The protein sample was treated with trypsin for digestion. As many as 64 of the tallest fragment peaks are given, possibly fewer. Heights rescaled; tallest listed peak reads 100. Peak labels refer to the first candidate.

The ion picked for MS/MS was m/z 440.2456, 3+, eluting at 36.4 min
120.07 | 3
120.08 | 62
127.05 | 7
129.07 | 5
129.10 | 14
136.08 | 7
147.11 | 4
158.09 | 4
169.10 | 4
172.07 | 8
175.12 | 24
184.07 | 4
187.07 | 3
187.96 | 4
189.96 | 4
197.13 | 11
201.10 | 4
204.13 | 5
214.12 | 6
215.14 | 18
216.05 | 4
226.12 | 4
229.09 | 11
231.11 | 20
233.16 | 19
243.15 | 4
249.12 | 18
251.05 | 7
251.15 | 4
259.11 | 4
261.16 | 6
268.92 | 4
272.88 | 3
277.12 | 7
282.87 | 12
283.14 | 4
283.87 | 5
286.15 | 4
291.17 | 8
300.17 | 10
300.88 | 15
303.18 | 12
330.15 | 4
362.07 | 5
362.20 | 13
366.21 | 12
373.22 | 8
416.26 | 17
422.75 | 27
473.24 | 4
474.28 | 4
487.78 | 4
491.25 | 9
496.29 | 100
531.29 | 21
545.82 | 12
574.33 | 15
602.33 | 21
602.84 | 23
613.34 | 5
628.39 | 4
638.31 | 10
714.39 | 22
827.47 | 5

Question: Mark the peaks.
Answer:
mz,ion
175.12,y1
373.22,y3
366.21,y6²⁺
422.75,y7²⁺
496.29,y8²⁺
545.82,y9²⁺
574.33,y10²⁺
602.84,y11²⁺
172.07,b3
229.09,b4
158.09,y1-NH3
613.34,y5-NH3
714.39,y6-NH3
827.47,y7-NH3
487.78,y8-NH3²⁺
201.10,a4
197.13,internal IT-H2O
214.12,internal GGV
215.14,internal IT
233.16,internal FI-CO
261.16,internal FI
120.08,imm(F)

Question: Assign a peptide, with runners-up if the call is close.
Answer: GGGGVFITTRPTR
Estimated probability: 99%

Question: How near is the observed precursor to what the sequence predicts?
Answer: We calculate m/z 440.2457, so the error is -0.3 ppm.

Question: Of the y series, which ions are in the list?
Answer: y1, y3, y6, y7, y8, y9, y10 and y11.

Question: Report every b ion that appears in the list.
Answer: b3 and b4.

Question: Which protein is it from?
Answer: S1 motif domain-containing protein (PTSG_04225, F2U6Y5, Salpingoeca rosetta), residues 560 to 572.